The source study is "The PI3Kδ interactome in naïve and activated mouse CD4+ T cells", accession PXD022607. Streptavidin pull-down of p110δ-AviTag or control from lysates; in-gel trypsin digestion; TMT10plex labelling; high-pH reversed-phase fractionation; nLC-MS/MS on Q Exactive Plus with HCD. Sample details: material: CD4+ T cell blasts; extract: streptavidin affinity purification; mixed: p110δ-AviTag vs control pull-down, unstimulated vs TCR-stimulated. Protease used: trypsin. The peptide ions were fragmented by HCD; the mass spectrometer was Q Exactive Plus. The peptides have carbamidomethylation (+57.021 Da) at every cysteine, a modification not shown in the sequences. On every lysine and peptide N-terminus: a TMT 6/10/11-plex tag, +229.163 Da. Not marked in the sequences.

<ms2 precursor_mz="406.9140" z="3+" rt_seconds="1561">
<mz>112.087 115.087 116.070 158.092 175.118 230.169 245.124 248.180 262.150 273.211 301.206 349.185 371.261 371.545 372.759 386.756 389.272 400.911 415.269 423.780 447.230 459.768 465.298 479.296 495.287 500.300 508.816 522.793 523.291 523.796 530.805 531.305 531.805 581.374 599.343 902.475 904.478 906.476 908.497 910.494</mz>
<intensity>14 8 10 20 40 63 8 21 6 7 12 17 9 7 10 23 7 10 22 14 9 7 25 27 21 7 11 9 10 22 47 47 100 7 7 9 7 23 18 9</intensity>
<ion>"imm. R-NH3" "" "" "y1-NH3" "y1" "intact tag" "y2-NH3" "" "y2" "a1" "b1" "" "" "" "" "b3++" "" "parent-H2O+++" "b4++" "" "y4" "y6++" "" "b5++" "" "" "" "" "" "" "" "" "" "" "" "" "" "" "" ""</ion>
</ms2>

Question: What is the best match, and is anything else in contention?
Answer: ANKGQSR, probability 99%